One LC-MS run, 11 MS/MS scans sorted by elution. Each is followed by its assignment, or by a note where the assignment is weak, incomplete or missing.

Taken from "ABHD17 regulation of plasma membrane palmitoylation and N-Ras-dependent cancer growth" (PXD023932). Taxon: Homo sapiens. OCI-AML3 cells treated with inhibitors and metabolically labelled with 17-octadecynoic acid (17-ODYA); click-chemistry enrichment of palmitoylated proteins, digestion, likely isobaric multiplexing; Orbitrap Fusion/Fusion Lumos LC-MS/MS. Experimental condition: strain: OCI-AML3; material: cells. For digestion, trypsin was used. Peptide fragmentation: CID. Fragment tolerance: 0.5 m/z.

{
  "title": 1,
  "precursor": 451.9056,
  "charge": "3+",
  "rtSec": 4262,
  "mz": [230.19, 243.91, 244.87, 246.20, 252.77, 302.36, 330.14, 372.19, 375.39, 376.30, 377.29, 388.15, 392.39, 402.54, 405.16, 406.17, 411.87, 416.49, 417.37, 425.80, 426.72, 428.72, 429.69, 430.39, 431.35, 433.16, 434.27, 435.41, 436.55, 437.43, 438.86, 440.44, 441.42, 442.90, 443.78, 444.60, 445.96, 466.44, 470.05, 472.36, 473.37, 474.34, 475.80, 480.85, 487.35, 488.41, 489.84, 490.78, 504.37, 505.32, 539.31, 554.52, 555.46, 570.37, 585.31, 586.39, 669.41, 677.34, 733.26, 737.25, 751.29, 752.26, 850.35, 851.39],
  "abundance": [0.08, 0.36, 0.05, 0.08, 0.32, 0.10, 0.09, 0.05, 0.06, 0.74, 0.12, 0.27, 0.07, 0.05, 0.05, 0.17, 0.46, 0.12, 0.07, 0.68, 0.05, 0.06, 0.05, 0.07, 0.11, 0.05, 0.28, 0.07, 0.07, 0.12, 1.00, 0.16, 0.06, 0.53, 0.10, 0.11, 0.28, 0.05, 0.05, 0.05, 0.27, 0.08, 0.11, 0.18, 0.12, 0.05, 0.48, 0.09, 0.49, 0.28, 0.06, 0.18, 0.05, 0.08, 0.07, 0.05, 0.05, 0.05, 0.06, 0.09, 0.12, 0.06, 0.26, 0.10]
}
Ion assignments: y1 at 376.30, y2 at 504.37, y2++ at 252.77, y3++ at 302.36, b3 at 372.19, b4 at 473.37, b6 at 751.29, b7 at 850.35, b7++ at 425.80, b8++ at 489.84, y2-NH3 at 487.35, b8-H2O++ at 480.85, parent-H2O+++ at 445.96, y1 isotope at 377.29, b4 isotope at 474.34, y2-NH3 isotope at 488.41, b6 isotope at 752.26, b7 isotope at 851.39
Putative peptide: SFHTYDVQK(+229.16) (95%)
Modified residues: a TMT 6/10/11-plex tag on K9
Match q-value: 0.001
Order not shown by the fragments: S1-H3, Y5-D6

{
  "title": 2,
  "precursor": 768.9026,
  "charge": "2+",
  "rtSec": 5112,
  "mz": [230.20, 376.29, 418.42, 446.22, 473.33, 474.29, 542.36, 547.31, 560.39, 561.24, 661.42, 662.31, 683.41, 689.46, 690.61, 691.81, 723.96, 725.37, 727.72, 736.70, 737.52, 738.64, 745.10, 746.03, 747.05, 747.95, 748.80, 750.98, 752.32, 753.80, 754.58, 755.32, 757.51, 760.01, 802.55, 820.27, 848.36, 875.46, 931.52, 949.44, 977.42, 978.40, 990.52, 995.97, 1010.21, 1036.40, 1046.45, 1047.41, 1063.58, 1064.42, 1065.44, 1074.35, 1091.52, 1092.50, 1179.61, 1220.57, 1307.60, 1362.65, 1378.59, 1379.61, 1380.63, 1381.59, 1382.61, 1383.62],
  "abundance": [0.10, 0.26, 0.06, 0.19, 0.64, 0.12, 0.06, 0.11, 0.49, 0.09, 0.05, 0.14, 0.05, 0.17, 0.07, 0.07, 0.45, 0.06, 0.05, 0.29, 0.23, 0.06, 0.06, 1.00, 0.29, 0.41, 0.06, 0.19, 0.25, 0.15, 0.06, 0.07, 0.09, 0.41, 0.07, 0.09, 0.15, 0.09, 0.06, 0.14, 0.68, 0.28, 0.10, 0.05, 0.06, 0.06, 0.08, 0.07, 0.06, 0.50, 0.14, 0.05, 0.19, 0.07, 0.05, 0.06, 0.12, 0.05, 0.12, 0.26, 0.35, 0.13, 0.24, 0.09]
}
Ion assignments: y1 at 376.29, y2 at 473.33, y3 at 560.39, y4 at 689.46, y5 at 875.46, y6 at 990.52, y7 at 1091.52, y8 at 1220.57, b2 at 446.22, b3 at 547.31, b4 at 662.31, b5 at 848.36, b6 at 977.42, b7 at 1064.42, y3-H2O at 542.36, b7-H2O at 1046.45, a6 at 949.44, a7 at 1036.40, parent-H2O++ at 760.01, y2 isotope at 474.29, y3 isotope at 561.24, y4 isotope at 690.61, b6 isotope at 978.40, b7-H2O isotope at 1047.41, b7 isotope at 1065.44, y7 isotope at 1092.50
Putative peptide: (+229.16)-SETS(+27.99)WESPK(+229.16) (90%)
Modified residues: a TMT 6/10/11-plex tag on the N-terminus, formylation on S4 and a TMT 6/10/11-plex tag on K9
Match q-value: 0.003
Order not shown by the fragments: none

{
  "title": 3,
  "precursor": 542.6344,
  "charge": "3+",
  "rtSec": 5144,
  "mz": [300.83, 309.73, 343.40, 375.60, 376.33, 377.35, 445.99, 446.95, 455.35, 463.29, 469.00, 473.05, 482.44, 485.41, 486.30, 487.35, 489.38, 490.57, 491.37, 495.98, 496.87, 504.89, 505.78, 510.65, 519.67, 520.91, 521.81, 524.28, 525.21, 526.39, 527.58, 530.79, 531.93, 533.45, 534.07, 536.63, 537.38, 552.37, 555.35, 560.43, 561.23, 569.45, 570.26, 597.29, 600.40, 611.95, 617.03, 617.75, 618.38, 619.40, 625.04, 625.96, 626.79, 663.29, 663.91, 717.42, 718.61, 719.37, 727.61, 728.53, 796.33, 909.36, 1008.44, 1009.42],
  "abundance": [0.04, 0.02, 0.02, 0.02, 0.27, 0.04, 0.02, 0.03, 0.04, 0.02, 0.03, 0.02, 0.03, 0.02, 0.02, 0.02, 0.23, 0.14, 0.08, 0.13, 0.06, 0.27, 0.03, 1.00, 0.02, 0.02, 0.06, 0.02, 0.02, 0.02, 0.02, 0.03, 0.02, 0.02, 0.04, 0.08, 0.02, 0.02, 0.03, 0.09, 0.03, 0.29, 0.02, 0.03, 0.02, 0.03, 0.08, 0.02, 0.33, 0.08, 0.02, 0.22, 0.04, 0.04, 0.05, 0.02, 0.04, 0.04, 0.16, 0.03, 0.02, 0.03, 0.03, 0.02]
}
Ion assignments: y1 at 376.33, y2 at 489.38, y3 at 618.38, y4 at 717.42, y10++ at 727.61, b5 at 552.37, b7 at 796.33, b8 at 909.36, b8++ at 455.35, b9 at 1008.44, b9++ at 504.89, b10++ at 569.45, b11++ at 625.96, b9-H2O++ at 495.98, b10-H2O++ at 560.43, b11-H2O++ at 617.03, y1 isotope at 377.35, y3 isotope at 619.40, b9 isotope at 1009.42
Putative peptide: TAQNHPM(+15.99)LVELK(+229.16) (99%)
Modified residues: oxidation on M7 and a TMT 6/10/11-plex tag on K12
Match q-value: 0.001
Order not shown by the fragments: T1-A2, Q3-H5, P6-M7

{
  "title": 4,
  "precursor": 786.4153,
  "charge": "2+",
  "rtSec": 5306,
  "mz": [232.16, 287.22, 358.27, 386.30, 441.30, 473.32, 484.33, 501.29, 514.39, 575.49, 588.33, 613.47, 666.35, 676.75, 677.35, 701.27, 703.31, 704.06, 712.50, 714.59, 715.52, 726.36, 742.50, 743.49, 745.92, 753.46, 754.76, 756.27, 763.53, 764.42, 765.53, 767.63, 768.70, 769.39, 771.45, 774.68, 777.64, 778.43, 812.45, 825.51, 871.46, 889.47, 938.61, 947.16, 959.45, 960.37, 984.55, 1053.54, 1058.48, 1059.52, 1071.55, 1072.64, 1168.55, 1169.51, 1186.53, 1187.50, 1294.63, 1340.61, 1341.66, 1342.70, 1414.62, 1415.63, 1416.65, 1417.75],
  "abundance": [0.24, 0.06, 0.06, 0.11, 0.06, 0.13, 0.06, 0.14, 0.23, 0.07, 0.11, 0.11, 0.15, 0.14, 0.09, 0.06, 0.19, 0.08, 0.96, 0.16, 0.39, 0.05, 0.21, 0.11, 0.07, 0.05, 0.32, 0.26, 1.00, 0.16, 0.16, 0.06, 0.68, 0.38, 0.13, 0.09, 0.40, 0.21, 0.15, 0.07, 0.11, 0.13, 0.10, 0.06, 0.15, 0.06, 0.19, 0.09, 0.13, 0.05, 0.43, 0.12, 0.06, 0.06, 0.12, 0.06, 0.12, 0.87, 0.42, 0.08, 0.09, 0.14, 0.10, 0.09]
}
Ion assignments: y2 at 232.16, y5 at 501.29, y6 at 588.33, y7 at 701.27, y9 at 959.45, y10 at 1058.48, y11 at 1186.53, b1 at 287.22, b2 at 386.30, b3 at 514.39, b4 at 613.47, b5 at 742.50, b6 at 871.46, b7 at 984.55, b8 at 1071.55, b11 at 1340.61, y5-NH3 at 484.33, y8-H2O at 812.45, y11-NH3 at 1169.51, b8-H2O at 1053.54, a2 at 358.27, parent-H2O++ at 777.64, b5 isotope at 743.49, y9 isotope at 960.37, y10 isotope at 1059.52, b8 isotope at 1072.64, y11 isotope at 1187.50, b11 isotope at 1341.66
Putative peptide: (+229.16)-GVQVET(+27.99)ISPGDGR (90%)
Modified residues: a TMT 6/10/11-plex tag on the N-terminus and formylation on T6
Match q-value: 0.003
Order not shown by the fragments: P9-D11, G12-R13

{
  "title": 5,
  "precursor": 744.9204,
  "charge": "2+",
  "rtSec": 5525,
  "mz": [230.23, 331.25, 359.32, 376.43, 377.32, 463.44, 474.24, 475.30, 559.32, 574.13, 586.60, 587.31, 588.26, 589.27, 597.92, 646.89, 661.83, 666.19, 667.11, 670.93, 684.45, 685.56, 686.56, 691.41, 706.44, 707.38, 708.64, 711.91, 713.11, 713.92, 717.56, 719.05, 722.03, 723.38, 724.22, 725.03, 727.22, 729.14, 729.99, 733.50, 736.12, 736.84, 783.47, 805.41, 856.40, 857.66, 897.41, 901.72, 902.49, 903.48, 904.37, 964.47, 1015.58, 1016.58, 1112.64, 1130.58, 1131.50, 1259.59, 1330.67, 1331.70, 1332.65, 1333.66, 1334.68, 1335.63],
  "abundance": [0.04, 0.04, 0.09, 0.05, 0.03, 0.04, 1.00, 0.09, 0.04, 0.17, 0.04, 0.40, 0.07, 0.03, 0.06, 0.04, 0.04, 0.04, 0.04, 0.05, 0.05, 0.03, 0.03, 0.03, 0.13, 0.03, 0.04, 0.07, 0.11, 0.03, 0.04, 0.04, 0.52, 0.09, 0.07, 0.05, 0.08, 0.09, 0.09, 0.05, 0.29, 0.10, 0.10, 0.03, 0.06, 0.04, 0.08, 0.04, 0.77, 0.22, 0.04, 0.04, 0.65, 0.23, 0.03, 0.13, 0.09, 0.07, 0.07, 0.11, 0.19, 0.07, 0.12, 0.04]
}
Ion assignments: y2 at 463.44, y4 at 706.44, y5 at 805.41, y6 at 902.49, y7 at 1015.58, y8 at 1130.58, b2 at 474.24, b3 at 587.31, b4 at 684.45, b5 at 783.47, b6 at 897.41, y8-H2O at 1112.64, a1 at 331.25, a3 at 559.32, b1 or y1-NH3 at 359.32, parent-H2O++ at 736.12, parent-NH3++ at 736.84, b2 isotope at 475.30, b3 isotope at 588.26, y4 isotope at 707.38, y6 isotope at 903.48, y7 isotope at 1016.58, y8 isotope at 1131.50
Putative peptide: (+229.16)-EDLPVNT(+27.99)SK(+229.16) (80%) or (+229.16)-EDLPVNTS(+27.99)K(+229.16) (5%)
The site of the modification is ambiguous.

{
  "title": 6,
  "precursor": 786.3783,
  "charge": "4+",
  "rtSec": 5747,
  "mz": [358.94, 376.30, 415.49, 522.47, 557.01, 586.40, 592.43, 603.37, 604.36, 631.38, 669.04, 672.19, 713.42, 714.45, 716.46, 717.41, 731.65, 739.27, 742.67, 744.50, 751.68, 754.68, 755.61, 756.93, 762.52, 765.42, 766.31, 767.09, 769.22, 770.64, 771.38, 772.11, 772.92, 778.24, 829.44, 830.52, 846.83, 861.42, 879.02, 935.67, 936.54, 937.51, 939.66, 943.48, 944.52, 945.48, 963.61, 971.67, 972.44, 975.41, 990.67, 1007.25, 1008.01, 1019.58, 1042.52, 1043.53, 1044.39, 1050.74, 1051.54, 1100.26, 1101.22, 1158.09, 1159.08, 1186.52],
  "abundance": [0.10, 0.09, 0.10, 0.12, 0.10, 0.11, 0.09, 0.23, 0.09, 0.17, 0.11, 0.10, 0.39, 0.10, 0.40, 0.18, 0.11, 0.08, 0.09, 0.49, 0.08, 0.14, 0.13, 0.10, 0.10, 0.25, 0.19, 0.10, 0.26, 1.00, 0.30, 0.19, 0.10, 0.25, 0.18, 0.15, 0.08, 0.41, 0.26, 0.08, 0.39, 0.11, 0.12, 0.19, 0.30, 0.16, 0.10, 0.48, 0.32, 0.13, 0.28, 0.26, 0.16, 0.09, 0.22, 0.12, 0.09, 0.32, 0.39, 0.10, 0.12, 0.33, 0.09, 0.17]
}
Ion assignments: y20+++ at 771.38, b4 at 603.37, b5 at 716.46, b6 at 829.44, b7 at 944.52, b19++ at 1101.22, b4-NH3 at 586.40, b4 isotope at 604.36, b5 isotope at 717.41, b7 isotope at 945.48
Putative peptide: (+229.16)-TASNIIDVSAADSQGM(+15.99)EQHEYMDRAR via the M+2 peak (30%) or (+229.16)-TASNIIDVSAADSQGMEQHEYM(+15.99)DRAR via the M+2 peak (10%)
The site of the modification is ambiguous.

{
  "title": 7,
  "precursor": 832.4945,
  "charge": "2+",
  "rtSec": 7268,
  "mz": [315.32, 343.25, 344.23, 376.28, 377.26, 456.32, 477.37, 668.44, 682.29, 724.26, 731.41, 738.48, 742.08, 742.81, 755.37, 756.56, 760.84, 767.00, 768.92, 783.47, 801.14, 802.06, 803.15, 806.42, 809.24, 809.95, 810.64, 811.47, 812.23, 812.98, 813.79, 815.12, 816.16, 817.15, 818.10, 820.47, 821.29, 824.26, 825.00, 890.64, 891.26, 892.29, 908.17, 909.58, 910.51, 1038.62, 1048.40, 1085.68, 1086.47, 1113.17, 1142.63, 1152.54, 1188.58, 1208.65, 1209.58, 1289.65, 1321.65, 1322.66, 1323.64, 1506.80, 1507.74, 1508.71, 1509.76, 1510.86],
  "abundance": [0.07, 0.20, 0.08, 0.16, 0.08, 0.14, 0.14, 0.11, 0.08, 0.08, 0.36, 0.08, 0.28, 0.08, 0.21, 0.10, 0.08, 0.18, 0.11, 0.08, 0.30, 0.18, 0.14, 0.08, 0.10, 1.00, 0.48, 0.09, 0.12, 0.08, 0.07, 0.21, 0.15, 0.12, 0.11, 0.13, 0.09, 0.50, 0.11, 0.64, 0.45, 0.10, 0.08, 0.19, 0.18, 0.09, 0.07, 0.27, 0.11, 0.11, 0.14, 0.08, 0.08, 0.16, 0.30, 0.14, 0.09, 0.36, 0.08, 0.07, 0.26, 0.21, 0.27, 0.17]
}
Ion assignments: y1 at 376.28, y2 at 477.37, y6 at 909.58, y9 at 1208.65, y10 at 1321.65, b1 at 343.25, b2 at 456.32, b5 at 755.37, b5-NH3 at 738.48, a1 at 315.32, b5 isotope at 756.56
Putative peptide: (+229.16)-ILGNQGS(+27.99)FLTK(+229.16) (85%)
Modified residues: a TMT 6/10/11-plex tag on the N-terminus, formylation on S7 and a TMT 6/10/11-plex tag on K11
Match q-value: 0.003
Order not shown by the fragments: G3-Q5, G6-L9

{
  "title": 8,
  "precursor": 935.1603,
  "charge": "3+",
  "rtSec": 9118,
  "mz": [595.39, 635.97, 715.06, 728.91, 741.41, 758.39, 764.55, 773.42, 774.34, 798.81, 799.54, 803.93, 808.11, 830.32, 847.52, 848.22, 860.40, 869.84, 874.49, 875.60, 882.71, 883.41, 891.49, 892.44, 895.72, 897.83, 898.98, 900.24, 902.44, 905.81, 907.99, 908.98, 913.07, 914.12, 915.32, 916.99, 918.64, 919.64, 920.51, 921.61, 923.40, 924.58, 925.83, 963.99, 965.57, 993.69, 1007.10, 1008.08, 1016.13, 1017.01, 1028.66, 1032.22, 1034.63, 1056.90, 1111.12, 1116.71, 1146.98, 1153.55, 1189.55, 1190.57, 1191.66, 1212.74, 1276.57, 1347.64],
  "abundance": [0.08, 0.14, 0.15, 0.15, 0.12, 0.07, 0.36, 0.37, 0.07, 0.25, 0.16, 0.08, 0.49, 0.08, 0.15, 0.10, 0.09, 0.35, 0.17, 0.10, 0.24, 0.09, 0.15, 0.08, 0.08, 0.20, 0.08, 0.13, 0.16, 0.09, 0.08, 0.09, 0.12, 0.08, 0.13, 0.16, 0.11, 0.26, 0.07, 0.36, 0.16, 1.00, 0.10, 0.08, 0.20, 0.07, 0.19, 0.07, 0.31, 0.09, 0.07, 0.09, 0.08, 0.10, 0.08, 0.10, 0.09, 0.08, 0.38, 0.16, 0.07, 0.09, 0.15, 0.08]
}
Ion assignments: y5 at 773.42, y6 at 874.49, y9 at 1189.55, y9++ at 595.39, y10 at 1276.57, y11 at 1347.64, y17++ at 1032.22, b5 at 741.41, b10++ at 635.97, b11++ at 728.91, b12++ at 764.55, b13++ at 808.11, b16++ at 965.57, b17++ at 1016.13, y12-H2O++ at 758.39, b14-H2O++ at 847.52, b17-H2O++ at 1007.10, y5 isotope at 774.34, y6 isotope at 875.60, y9 isotope at 1190.57
Putative peptide: (+229.16)-AVFGHPFS(+27.99)LGWASPFATPDQGK(+229.16) (35%)

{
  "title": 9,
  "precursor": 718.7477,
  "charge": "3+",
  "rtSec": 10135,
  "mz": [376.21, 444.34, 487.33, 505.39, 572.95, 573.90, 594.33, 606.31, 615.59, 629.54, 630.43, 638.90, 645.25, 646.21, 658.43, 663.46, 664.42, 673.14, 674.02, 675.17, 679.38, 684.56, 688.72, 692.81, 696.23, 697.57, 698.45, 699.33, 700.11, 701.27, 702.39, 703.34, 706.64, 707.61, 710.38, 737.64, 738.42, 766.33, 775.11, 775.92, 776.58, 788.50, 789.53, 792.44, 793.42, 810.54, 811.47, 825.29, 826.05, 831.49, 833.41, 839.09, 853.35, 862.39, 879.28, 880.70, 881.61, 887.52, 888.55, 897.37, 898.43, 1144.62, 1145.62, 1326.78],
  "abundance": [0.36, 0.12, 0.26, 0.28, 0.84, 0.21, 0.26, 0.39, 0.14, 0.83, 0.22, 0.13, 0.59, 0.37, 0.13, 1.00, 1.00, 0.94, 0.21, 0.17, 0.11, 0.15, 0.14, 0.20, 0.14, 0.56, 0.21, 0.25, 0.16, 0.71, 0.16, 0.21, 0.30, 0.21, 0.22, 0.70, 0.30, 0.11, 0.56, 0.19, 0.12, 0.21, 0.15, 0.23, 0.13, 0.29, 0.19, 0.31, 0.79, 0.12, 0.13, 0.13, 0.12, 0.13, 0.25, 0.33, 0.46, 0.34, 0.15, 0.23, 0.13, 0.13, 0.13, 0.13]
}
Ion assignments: y1 at 376.21, y2 at 505.39, y3 at 606.31, y4 at 663.46, y5 at 810.54, y6 at 897.37, b6 at 788.50, b7 at 887.52, b9 at 1144.62, b9++ at 572.95, b10++ at 629.54, b11++ at 673.14, b13++ at 775.11, b14++ at 825.29, y2-H2O at 487.33, y5-H2O at 792.44, b11-H2O at 1326.78, b12-H2O++ at 737.64, y5-H2O isotope at 793.42, y5 isotope at 811.47, b7 isotope at 888.55, y6 isotope at 898.43
Putative peptide: (+229.16)-LGFAGLVQEISFGTT(+27.99)K(+229.16) (85%)
Modified residues: a TMT 6/10/11-plex tag on the N-terminus, formylation on T15 and a TMT 6/10/11-plex tag on K16
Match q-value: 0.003
Order not shown by the fragments: L1-L6, Q8-E9

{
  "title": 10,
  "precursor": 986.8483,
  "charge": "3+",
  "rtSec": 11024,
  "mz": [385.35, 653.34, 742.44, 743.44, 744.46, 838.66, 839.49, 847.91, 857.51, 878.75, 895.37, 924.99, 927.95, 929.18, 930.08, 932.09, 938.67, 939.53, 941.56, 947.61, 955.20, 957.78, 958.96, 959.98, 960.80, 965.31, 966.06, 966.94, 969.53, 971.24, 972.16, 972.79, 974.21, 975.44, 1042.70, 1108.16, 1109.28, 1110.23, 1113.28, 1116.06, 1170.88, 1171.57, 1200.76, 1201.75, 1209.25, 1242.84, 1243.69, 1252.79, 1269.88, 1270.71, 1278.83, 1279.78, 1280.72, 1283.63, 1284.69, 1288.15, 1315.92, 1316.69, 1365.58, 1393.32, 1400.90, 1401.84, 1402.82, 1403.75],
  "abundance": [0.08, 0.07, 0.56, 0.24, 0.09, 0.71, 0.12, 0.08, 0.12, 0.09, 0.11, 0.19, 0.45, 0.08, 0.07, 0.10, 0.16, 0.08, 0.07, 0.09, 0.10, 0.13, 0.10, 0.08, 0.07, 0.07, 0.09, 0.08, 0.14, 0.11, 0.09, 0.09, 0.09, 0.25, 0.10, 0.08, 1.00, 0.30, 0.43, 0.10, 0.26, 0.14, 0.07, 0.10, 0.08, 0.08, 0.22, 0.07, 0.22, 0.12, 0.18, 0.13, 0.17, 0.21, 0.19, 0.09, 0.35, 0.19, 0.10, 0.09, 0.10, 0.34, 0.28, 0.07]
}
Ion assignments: no ion series assigned
Putative peptide: unidentified

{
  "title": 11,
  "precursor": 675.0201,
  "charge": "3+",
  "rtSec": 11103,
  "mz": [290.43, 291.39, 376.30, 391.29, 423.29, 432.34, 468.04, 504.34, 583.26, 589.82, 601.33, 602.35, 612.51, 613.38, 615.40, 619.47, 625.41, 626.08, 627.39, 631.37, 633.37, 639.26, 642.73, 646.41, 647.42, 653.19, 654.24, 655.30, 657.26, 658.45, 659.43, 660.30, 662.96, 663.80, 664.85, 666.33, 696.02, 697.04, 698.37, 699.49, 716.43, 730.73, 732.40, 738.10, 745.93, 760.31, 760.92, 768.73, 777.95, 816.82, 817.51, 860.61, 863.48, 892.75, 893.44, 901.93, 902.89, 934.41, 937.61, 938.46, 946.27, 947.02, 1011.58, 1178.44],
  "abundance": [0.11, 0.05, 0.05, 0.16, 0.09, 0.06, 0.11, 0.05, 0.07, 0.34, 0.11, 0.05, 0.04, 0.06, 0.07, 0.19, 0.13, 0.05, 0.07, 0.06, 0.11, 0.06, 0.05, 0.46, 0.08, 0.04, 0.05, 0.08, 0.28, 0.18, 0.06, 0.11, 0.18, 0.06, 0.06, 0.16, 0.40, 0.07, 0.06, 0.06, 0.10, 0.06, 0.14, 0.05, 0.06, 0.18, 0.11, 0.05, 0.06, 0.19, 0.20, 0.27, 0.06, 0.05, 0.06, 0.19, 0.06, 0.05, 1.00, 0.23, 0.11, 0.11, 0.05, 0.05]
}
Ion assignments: y4 at 391.29, y5 at 504.34, y6 at 633.37, y7 at 732.40, b5 at 716.43, b6 at 863.48, b7 at 934.41, b9 at 1178.44, b9++ at 589.82, b10++ at 646.41, b11++ at 696.02, b12++ at 760.31, b13++ at 816.82, b14++ at 860.61, b5-H2O at 698.37, b15-H2O++ at 901.93, b16-H2O++ at 937.61
Putative peptide: (+229.16)-GVDNTFADELVELSTAL (90%)
Modified residues: a TMT 6/10/11-plex tag on the N-terminus
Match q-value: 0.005
Specificity: one end was not made by the enzyme
Order not shown by the fragments: G1-T5, D8-E9, T15-L17